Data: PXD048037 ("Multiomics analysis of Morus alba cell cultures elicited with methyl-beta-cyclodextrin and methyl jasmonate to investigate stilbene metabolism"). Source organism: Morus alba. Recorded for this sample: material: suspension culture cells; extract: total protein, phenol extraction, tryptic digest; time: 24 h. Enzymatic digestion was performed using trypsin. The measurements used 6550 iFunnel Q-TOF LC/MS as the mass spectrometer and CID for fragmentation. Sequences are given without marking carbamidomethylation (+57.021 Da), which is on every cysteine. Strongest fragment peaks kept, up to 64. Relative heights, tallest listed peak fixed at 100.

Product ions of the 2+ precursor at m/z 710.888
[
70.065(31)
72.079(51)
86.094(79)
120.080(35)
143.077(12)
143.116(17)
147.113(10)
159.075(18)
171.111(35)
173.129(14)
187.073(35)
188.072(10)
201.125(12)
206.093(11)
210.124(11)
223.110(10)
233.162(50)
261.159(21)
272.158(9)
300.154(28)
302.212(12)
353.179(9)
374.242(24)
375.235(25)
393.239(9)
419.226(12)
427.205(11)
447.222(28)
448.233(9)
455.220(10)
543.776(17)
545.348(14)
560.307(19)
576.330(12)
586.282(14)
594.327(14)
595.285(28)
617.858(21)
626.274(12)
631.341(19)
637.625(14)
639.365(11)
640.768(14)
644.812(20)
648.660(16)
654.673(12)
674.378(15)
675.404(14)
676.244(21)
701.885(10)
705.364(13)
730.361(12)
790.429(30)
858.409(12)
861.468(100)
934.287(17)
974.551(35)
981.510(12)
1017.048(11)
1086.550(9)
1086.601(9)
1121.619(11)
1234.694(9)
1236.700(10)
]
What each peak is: {"147.113": "y1 +K", "576.330": "y5", "675.404": "y6 +V", "790.429": "y7 +D", "861.468": "y8 +A", "974.551": "y9 +L", "1121.619": "y10 +F", "1234.694": "y11 +L", "617.858": "y11(2+)", "187.073": "b2 +GE", "300.154": "b3 +L", "447.222": "b4 +F", "560.307": "b5 +L", "631.341": "b6 +A", "159.075": "a2", "272.158": "a3", "419.226": "a4", "701.885": "precursor-H2O(2+)", "233.162": "LF-CO internal", "261.159": "LF internal", "374.242": "LFL internal", "72.079": "Imm-V", "86.094": "Imm-L/I", "120.080": "Imm-F"}
Interpretation: GELFLADVSTQLK (almost certain)
Modified residues: none; Elemental formula: C64H105N15O21; Calculated monoisotopic mass: 1419.7609 Da; Intensity explained: 54%; Bonds covered: 8 of 12; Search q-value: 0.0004; Precursor neutral mass: 1419.761 Da; Stretches of unproven order: G1-E2, S9-L12